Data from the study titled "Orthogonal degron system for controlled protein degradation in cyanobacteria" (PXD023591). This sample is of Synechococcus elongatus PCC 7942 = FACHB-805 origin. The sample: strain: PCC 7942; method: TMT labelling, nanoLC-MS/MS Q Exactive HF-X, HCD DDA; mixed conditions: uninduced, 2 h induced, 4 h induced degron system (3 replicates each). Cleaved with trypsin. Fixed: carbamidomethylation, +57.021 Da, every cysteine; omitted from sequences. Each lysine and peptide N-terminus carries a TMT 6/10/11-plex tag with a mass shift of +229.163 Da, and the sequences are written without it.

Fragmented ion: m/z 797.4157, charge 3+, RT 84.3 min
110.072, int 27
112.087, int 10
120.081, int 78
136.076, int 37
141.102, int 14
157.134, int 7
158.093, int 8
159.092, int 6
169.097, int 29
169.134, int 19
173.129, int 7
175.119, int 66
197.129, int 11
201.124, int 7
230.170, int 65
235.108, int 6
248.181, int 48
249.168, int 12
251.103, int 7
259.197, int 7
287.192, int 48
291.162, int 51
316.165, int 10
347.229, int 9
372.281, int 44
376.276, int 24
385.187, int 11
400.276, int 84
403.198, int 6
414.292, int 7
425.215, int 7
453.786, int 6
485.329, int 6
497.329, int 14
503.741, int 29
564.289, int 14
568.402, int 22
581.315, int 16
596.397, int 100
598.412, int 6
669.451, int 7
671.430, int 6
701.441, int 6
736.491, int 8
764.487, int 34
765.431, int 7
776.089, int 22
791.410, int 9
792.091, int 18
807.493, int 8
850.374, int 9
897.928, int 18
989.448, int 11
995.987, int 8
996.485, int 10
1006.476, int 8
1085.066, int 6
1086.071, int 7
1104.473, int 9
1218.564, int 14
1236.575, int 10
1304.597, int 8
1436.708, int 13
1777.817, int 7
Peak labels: 175.12 y1, 581.32 y4, 291.16 y4²⁺, 1006.48 y7, 503.74 y7²⁺, 897.93 y15²⁺, 995.99 y17²⁺, 287.19 b1, 400.28 b2, 497.33 b3, 596.40 b4, 764.49 b6, 158.09 y1-NH3, 564.29 y4-NH3, 989.45 y7-NH3, 1104.47 y8-NH3, 1304.60 y10-NH3, 1777.82 y15-NH3, 259.20 a1, 372.28 a2, 568.40 a4, 736.49 a6, 791.41 parent-H2O³⁺, 141.10 PA-CO internal, 169.10 PA internal, 169.13 PV-CO internal, 173.13 SL-CO internal, 197.13 PV internal, 201.12 SL internal, 235.11 FS internal, 251.10 SY internal, 316.17 PAF internal, 403.20 PAFS internal, 112.09 immonium R-NH3, 120.08 immonium F, 136.08 immonium Y, 230.17 whole tag, 996.49 y17²⁺ isotope
Interpretation: GIPVPAFSASLDYFDSYRR (prob. 0.90)
Modified residues: only the fixed ones
Calculated monoisotopic mass: 2389.2269 Da
Matched intensity: 75%
Cleavages seen: 8 of 18
Precursor neutral mass: 2389.225 Da
Order taken from the database: P5-A6, F7-D12, Y13-D15, S16-R18